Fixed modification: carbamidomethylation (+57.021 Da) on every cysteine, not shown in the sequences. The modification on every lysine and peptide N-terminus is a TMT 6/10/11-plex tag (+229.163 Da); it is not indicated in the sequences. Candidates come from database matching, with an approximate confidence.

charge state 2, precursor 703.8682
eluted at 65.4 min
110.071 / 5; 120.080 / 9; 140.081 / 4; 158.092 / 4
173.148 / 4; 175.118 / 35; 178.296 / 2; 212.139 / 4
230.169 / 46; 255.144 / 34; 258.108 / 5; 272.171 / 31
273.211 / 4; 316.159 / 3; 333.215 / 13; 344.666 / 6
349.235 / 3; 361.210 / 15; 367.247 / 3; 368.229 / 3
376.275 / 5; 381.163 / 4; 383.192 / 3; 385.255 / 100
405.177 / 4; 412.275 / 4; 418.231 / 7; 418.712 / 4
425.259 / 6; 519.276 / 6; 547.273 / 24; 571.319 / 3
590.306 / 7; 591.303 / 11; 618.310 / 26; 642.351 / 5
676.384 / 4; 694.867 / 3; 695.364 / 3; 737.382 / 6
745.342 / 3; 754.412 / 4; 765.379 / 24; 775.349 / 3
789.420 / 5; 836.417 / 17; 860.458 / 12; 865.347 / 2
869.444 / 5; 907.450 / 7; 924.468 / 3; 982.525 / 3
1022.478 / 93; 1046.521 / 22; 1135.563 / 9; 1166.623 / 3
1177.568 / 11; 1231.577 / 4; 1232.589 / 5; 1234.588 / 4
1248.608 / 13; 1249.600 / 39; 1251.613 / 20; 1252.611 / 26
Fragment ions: 120.080 -> Imm-F; 158.092 -> y1-NH3; 175.118 -> y1; 230.169 -> tag ion; 255.144 -> y2-NH3; 258.108 -> internal GEA; 272.171 -> y2; 333.215 -> a1; 361.210 -> b1; 367.247 -> y3-H2O; 368.229 -> y3-NH3; 385.255 -> y3; 405.177 -> internal GEAF; 418.231 -> b2; 519.276 -> a3; 547.273 -> b3; 571.319 -> y5; 618.310 -> b4; 642.351 -> y6; 694.867 -> prec-H2O^2; 695.364 -> prec-H2O^2 iso1; 737.382 -> a5; 765.379 -> b5; 789.420 -> y7; 836.417 -> b6; 860.458 -> y8; 907.450 -> b7; 1022.478 -> b8; 1046.521 -> y10; 1135.563 -> b9
Plausible peptides:
1. MGEAFAADIPR (prob. 99%)
Modified residues: only the fixed ones
Calculated monoisotopic mass: 1405.7227 Da
Error: -0.6 ppm
Explained intensity: 71%
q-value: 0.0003
Observed mass: 1405.722 Da

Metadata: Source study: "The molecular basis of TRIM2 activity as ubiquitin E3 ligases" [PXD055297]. Species in the dataset: Homo sapiens and Mus musculus. Sample details: method: TMT isobaric labelling, high pH reversed-phase fractionation, nanoLC-MS/MS DDA; fraction: fraction 10. Protein digestion was performed with trypsin. Fragmentation was done with HCD.